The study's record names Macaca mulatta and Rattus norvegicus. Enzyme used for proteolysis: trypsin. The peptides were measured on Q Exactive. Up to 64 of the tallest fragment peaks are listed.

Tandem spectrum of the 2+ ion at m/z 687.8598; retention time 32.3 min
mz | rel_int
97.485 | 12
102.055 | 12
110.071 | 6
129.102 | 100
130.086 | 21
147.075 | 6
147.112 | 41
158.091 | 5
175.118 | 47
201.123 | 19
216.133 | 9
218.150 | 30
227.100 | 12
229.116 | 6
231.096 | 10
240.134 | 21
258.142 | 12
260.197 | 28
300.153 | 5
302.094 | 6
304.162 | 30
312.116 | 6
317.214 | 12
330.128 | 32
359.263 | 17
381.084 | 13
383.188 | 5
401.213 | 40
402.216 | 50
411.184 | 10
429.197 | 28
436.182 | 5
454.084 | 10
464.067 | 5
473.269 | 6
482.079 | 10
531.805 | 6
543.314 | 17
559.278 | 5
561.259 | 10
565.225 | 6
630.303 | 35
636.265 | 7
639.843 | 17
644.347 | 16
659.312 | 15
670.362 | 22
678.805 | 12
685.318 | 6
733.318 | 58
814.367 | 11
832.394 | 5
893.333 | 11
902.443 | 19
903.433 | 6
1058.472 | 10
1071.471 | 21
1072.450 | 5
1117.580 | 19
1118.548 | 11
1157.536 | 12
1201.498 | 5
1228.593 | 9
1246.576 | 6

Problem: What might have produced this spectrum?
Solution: KESKEETPEVAK [0.99]

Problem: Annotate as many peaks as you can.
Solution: 147.112 [y1] | 218.150 [y2] | 317.214 [y3] | 543.314 [y5] | 644.347 [y6] | 902.443 [y8] | 1117.580 [y10] | 559.278 [y10 2+] | 258.142 [b2] | 473.269 [b4] | 832.394 [b7] | 1228.593 [b11] | 129.102 [y1-H2O] | 130.086 [y1-NH3] | 201.123 [y2-NH3] | 240.134 [b2-H2O] | 300.153 [int. EVA] | 102.055 [E immonium]

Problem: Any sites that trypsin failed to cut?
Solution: 2, located after K1 and K4.

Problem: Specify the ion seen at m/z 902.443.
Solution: m/z: 902.443 | Ion: y8 | Description: the last 8 residues (EETPEVAK), charge 1+

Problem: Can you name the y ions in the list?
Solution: y1, y2, y3, y5, y6, y8 and y10.

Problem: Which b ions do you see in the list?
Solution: b2, b4, b7 and b11.